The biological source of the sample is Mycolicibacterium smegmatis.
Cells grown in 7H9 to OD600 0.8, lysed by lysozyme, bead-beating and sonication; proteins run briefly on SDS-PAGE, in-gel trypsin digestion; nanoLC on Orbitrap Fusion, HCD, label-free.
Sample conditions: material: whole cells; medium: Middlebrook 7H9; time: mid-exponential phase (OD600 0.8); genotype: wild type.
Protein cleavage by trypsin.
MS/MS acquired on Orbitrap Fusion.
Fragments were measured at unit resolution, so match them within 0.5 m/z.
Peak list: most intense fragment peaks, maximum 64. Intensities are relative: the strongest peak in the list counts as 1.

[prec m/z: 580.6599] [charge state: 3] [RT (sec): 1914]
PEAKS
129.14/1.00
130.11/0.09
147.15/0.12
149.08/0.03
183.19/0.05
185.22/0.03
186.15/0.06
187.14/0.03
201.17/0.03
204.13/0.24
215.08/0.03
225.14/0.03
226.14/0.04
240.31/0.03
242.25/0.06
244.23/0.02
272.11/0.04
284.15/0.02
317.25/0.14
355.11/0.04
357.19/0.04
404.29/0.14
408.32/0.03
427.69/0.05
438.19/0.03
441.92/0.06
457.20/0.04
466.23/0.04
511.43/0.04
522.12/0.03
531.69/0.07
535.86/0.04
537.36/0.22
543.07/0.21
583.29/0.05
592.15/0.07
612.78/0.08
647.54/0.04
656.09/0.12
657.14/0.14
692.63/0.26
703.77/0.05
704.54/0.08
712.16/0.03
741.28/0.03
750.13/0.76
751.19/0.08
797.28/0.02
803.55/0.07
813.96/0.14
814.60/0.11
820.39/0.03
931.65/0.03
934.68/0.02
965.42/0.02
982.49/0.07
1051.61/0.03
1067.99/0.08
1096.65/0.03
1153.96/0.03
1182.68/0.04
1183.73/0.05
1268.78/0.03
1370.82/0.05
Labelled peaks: y1 +K (147.15) | y2 +G (204.13) | y3 +L (317.25) | y4 +S (404.29) | y11 (1183.73) | y12^2 +E (657.14) | y13^2 +A (692.63) | y14^2 +D (750.13) | y15^2 +K (813.96) | y15^3 (543.07) | b2 +IK (242.25) | y1-H2O (129.14) | y2-H2O (186.15) | b2-NH3 (225.14) | y15-H2O^3 or y15-NH3^3 (537.36)
Best match: IKDAEGVRPEQISLGK (0.99)
Theoretical neutral mass: 1738.9577 Da; Mass error: +0.1 ppm; Share of listed intensity explained: 61%; Bonds covered: 9 of 15; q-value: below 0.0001; Protein match: Acyl CoA dehydrogenase (MSMEI_6506, I7GBF0); Residues: 317-332; Organism: Mycolicibacterium smegmatis; Measured neutral mass: 1738.958 Da; Residues whose order the peaks leave open: G6-I12